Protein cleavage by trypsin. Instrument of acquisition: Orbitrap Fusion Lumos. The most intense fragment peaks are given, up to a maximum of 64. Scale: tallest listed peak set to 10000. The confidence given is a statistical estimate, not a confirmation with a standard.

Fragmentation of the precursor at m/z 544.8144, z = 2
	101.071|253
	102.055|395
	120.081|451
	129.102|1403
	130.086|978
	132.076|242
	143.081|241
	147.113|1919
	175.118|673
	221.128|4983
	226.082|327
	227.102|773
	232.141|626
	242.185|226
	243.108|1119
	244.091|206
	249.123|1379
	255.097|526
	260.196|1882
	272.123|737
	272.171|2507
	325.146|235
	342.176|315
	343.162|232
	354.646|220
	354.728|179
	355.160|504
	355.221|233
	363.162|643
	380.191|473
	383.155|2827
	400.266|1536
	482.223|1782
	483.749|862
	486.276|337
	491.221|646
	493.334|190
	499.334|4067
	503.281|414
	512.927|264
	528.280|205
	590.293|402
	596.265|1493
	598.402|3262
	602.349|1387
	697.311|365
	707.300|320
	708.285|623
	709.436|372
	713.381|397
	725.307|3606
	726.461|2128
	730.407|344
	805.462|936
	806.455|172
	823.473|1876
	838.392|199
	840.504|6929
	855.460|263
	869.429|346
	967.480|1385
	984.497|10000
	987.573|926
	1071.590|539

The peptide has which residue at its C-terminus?
Arginine (R).

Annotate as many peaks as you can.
{"175.12": "y1 +R", "272.17": "y2 +P", "400.27": "y3 +K", "499.33": "y4 +V", "598.40": "y5 +V", "726.46": "y6 +Q", "840.50": "y7 +N", "987.57": "y8 +F", "249.12": "b2 +TF", "363.16": "b3 +N", "491.22": "b4 +Q", "590.29": "b5 +V", "709.44": "y6-17", "355.22": "y6-17(2+)", "823.47": "y7-17", "221.13": "a2", "243.11": "NQ internal", "342.18": "NQV internal", "101.07": "Q immonium", "120.08": "F immonium"}

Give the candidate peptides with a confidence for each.
1. TFNQVVKPR [confident]

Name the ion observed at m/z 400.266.
The signal at m/z 400.266 corresponds to y3, namely the last 3 residues (KPR), charge 1+.

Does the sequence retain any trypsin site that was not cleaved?
None present.

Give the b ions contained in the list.
b2, b3, b4 and b5.